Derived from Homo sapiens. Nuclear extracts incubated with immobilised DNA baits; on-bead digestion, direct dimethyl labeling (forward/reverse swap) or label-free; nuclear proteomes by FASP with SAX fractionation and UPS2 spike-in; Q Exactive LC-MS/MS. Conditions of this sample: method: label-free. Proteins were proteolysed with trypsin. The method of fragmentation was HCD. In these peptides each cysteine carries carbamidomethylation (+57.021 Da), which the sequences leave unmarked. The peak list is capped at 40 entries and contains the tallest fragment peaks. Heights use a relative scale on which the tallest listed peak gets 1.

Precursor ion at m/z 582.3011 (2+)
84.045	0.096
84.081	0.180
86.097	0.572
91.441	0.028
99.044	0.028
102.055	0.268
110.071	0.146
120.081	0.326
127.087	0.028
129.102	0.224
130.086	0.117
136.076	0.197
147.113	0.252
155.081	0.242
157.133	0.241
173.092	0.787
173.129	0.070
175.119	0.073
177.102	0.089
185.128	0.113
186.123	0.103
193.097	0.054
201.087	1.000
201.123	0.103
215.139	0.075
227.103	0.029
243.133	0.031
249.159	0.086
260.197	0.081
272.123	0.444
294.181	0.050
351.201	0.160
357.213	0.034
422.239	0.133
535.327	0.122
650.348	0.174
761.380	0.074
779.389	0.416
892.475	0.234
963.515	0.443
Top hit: AQ(deam)ALEDLAGFK
Posterior probability: 0.50
Competing matches: AQ(deam)AIEDLAGFK, probability 0.50
Leucine and isoleucine cannot be told apart here.
Precursor neutral mass: 1162.588 Da
Explained peaks under the best match: y1 = 147.113, y2 = 294.181, y3 = 351.201, y4 = 422.239, y5 = 535.327, y6 = 650.348, y7 = 779.389, y8 = 892.475, y9 = 963.515, b2 = 201.087, b3 = 272.123, y1-H2O = 129.102, y1-NH3 = 130.086, y7-H2O = 761.380, a2 = 173.092, internal-AL-CO = 157.133, internal-AL = 185.128, internal-LE-CO = 215.139, internal-LE = 243.133, E-H2O immonium = 84.045, K-NH3 immonium = 84.081, L/I immonium = 86.097, E immonium = 102.055, F immonium = 120.081